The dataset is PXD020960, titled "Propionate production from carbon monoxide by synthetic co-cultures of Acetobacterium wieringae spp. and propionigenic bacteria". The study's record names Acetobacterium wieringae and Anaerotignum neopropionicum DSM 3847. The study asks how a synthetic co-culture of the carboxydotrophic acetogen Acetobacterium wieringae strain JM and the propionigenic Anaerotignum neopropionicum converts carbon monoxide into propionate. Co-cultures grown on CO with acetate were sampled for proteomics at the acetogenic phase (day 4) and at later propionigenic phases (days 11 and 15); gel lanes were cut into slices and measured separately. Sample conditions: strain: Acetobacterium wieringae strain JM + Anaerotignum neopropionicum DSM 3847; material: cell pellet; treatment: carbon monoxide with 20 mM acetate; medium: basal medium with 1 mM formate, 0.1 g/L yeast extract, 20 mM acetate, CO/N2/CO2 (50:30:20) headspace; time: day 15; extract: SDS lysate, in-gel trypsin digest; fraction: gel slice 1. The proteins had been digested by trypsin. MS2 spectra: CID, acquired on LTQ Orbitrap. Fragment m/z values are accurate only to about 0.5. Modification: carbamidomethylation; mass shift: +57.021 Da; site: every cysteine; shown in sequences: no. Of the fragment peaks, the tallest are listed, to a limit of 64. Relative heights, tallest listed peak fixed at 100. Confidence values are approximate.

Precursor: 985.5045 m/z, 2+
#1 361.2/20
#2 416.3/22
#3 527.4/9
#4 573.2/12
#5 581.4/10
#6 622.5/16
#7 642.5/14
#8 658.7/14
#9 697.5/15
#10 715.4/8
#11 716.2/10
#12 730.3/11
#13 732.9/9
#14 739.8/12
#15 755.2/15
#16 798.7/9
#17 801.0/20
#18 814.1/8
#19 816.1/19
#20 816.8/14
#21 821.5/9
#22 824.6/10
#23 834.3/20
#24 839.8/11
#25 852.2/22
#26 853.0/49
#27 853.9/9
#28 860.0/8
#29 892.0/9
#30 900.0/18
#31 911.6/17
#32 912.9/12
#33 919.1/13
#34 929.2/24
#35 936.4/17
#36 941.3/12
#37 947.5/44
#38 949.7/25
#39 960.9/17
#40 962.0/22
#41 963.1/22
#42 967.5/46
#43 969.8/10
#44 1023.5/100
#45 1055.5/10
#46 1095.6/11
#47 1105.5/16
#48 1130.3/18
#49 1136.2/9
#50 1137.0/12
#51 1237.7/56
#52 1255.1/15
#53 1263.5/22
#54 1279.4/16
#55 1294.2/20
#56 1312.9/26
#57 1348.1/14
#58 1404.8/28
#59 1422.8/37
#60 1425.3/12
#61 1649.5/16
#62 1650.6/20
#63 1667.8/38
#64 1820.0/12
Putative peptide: TFADLGQTISDYLELGAR
Assignment confidence: secure
PTMs: none; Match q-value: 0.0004; Source protein: Phosphopentomutase (deoB, A0A136WBJ8); Neutral mass: 1968.994 Da; Stretches of unproven order: T1-L5, G6-Q7, L13-E14, G16-R18
Interpreted peaks: y9 at 1023.5; y11 at 1237.7; b9 at 947.5; b15 at 1667.8; y13 at 1422.8; y13-H2O at 1404.8; y4 at 416.3; b8 at 834.3; y8 at 936.4; y6 at 658.7; b7-NH3 at 716.2; y5-H2O at 527.4; y7 at 821.5; b7-H2O at 715.4